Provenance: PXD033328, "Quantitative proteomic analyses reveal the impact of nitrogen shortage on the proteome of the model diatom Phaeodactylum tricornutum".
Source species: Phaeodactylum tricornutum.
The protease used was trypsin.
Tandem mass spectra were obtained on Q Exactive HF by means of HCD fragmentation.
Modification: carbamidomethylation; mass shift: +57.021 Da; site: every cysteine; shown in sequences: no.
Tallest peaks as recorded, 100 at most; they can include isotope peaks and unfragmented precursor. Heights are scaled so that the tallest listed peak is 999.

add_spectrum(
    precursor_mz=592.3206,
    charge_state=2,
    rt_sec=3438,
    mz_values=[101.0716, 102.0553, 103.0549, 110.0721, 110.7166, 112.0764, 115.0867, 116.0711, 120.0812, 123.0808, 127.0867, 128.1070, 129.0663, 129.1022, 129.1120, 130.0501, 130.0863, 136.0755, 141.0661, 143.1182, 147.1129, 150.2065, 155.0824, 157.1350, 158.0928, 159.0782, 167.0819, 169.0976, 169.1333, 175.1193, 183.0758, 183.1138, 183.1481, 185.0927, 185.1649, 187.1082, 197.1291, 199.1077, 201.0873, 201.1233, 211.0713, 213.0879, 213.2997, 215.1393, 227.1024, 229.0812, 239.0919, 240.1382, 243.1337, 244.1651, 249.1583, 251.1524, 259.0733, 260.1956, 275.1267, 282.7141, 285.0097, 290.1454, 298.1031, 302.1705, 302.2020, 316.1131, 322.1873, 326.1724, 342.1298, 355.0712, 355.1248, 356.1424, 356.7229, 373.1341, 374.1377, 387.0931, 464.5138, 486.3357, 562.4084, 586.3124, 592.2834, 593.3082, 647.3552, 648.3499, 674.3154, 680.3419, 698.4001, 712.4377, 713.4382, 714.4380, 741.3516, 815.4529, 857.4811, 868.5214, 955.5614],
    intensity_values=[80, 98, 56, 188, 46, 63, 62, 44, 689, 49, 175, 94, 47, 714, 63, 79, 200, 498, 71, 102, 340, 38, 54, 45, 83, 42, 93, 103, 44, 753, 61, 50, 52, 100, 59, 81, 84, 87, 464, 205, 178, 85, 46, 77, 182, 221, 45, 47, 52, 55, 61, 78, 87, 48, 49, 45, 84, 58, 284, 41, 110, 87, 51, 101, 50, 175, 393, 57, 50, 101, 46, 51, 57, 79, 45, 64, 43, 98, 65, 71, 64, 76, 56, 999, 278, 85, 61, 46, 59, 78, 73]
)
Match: [Acetyl]-DASGVPEVLVR
Confidence in the match: fair
Precursor neutral mass: 1182.627 Da
Fragment matches: 712.4377 y6, 175.1193 y1, 201.0873 a2, 355.1248 b4-H2O, 298.1031 b3-H2O, 713.4382 y6 isotope, 229.0812 b2, 211.0713 b2-H2O, 326.1724 VPE internal, 373.1341 b4, 102.0553 imm E, 316.1131 b3, 714.4380 y6 2nd isotope, 158.0928 y1-NH3, 130.0501 a1, 486.3357 y4, 868.5214 y8, 955.5614 y9, 129.1120 imm R, 356.7229 y6++, 374.1377 b4 isotope